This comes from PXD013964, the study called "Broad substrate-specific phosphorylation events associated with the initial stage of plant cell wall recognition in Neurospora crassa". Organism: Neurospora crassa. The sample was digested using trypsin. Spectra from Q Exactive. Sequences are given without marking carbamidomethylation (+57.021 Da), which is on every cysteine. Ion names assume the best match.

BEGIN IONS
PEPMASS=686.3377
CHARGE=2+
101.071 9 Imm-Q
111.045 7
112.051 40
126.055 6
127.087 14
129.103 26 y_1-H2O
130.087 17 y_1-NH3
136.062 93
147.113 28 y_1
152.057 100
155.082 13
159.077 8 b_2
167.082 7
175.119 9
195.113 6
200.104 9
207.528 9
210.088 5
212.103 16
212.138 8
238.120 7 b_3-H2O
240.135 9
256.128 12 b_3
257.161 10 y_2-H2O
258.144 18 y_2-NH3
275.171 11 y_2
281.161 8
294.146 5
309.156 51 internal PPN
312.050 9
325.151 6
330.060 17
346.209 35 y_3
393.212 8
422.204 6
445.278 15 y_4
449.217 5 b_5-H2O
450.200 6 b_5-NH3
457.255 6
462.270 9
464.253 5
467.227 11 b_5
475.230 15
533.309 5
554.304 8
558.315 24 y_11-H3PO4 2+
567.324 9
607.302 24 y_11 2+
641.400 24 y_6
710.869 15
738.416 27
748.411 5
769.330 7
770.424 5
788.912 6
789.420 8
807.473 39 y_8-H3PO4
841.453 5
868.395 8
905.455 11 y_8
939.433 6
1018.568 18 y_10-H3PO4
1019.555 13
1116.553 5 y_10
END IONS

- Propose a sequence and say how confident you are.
  TGPPNPS(+79.97)PVVAQK
Certainty: 99%

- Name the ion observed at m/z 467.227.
  At m/z 467.227: b_5, corresponding to the first 5 residues (TGPPN), charge 1+.

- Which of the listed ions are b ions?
  b2, b3 and b5.

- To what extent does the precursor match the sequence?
  The error is +1.0 ppm, given a calculated m/z of 686.3370.